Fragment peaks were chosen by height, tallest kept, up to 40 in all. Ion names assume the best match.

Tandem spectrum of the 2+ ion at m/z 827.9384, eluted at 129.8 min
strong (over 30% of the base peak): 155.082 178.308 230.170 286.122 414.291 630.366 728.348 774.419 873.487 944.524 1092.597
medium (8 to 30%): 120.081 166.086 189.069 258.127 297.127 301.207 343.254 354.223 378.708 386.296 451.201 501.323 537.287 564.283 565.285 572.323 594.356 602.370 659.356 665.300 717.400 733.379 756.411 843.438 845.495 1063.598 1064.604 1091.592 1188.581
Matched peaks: imm F (120.081) | internal PG (155.082) | y1 (166.086) | internal GM (189.069) | cleaved tag (230.170) | internal PGM (286.122) | y2 (297.127) | b1 (301.207) | a2 (386.296) | b2 (414.291) | y4 (451.201) | b3 (501.323) | y5 (564.283) | a4 (602.370) | b4 (630.366) | b5 (717.400) | b6-H2O (756.411) | b6 (774.419) | a7 (845.495) | b7 (873.487) | b8 (944.524) | a9 (1063.598) | b9 (1091.592)
Candidate: [TMT6plex]-AISESGVAFIPGMF
Probability correct: 99%
Other possibilities: n/a
Explained intensity: 71%
Protein: Carboxylesterase 1F (Ces1f, Q91WU0)
Location: 243-256
Neutral mass: 1653.862 Da
Peptide ends: one end was not made by the enzyme
Residues the ladder does not order: P11-G12

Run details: Organism of origin: Mus musculus. Sample conditions: material: jejunal tissue. Digestion protease: trypsin. Mass spectrometer: Orbitrap Fusion Lumos. Fragmentation method: HCD.